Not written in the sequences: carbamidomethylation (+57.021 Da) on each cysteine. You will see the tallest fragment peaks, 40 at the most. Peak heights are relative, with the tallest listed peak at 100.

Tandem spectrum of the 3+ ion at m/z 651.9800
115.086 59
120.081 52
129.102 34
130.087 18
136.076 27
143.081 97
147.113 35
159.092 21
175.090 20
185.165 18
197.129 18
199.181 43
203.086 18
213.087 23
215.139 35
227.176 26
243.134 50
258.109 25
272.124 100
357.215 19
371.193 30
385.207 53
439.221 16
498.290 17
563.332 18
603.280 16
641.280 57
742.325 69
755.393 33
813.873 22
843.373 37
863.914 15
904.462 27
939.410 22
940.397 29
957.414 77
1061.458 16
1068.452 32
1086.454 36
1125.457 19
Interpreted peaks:
y1	147.113
y3	439.221
y5	641.280
y6	742.325
y7	843.373
y8	957.414
y9	1086.454
b2	143.081
b3	272.124
b4	385.207
b5	498.290
b7	755.393
y1-H2O	129.102
y1-NH3	130.087
y8-H2O	939.410
y8-NH3	940.397
y9-H2O	1068.452
a2	115.086
a4	357.215
int. II-CO	199.181
int. EI-CO	215.139
int. II	227.176
int. EI	243.134
int. EQ	258.109
int. IEQ	371.193
immonium Y	136.076
Peptide: AAEIIEQLENTTSDYEK [very high]
Modified residues: none; Elemental formula: C83H132N20O34; Calculated monoisotopic mass: 1952.9215 Da; Mass error: -1.7 ppm; Intensity explained: 78%; Neutral mass: 1952.918 Da; Stretches of unproven order: E6-Q7, S13-D14, Y15-E16

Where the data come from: The sample was prepared from Scophthalmus maximus. Sample conditions: material: liver lipid droplets; time: 48 hours post-injection; treatment: PBS injection (control). The digest was prepared with trypsin. Measured on Q Exactive HF (HCD).